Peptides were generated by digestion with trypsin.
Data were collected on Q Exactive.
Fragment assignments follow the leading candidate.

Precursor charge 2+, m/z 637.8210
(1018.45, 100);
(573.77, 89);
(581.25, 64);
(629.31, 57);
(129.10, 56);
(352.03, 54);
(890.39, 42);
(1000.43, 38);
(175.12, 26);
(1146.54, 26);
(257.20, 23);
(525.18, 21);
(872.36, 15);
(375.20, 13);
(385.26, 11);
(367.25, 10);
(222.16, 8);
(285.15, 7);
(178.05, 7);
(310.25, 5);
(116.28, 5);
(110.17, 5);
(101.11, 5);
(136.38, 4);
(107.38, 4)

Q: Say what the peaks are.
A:
| m/z | ion |
|---|---|
| 175.12 | y1+ +R |
| 375.20 | y3+ +AE |
| 890.39 | y7+ |
| 1018.45 | y8+ +Q |
| 1146.54 | y9+ +K |
| 573.77 | y9++ |
| 257.20 | b2+ +KK |
| 385.26 | b3+ +Q |
| 872.36 | y7-H2O+ |
| 1000.43 | y8-H2O+ |
| 367.25 | b3-H2O+ |
| 101.11 | a1+ |
| 629.31 | p-NH3++ |

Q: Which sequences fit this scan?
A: KKQQEEEAER
Estimated confidence: 0.99

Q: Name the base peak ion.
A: m/z 1018.45 is assigned as y8+, that is, the last 8 residues (QQEEEAER), charge 1+.

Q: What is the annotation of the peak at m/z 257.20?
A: It is b2+ at m/z 257.20: the first 2 residues (KK), charge 1+.